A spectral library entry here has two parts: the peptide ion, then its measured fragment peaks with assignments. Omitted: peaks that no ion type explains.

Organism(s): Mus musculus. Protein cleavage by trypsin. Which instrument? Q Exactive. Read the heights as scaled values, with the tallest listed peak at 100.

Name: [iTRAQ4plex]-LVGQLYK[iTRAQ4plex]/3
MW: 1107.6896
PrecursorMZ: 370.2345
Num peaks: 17
101.071 3 Imm-Q
136.076 53 Imm-Y
145.108 31 cleaved tag
186.088 2 int(GQ)
227.643 1 y2(2+)
230.198 14 a1
258.194 38 b1
274.188 2 y1-NH3
291.215 100 y1
329.267 4 a2
357.262 17 b2
414.284 29 b3
436.267 1 y2-H2O
454.279 67 y2
514.348 11 a4
542.343 23 b4
567.363 5 y3
Chance of being right: 90%

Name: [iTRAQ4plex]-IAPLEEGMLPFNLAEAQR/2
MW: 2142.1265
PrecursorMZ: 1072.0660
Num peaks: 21
101.071 11 Imm-Q
120.081 58 Imm-F
145.108 93 cleaved tag
175.119 73 y1
230.197 23 a1
258.193 61 b1
329.231 32 b2
340.185 21 int(PLE)
359.171 33 int(PFN)
374.215 35 y3
469.231 13 int(PLEE)
472.254 23 int(LPFN)
526.254 14 int(PLEEG)
539.370 13 b4
854.474 23 b7
1028.512 13 y9-NH3
1045.543 100 y9
1158.631 23 y10
1346.680 33 y12
1475.729 16 y13
1814.908 14 y16
Chance of being right: 99%

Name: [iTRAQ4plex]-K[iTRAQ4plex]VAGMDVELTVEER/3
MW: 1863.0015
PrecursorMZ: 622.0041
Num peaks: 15
145.109 46 cleaved tag
175.119 41 y1
294.210 10 b3(2+)
304.161 20 y2
322.720 19 b4(2+)
388.240 11 b5(2+)
433.204 10 y3
445.754 100 b6(2+)
532.270 18 y4
559.811 8 b8(2+)
633.321 31 y5
707.398 11 b11-H2O(2+)
746.404 30 y6
875.449 22 y7
890.502 32 b6
Chance of being right: 99%

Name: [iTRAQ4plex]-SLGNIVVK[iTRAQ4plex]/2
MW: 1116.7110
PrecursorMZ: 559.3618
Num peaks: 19
145.108 35 cleaved tag
204.146 11 a1
232.141 34 b1
285.155 12 int(LGN)
291.215 100 y1
345.225 10 b2
390.283 63 y2
402.246 16 b3
489.352 47 y3
516.290 65 b4
550.851 15 precursor-NH3(2+)
601.381 15 a5
602.436 15 y4
629.376 40 b5
716.478 9 y5
728.443 22 b6
773.501 31 y6
827.512 8 b7
886.585 20 y7
Chance of being right: 99%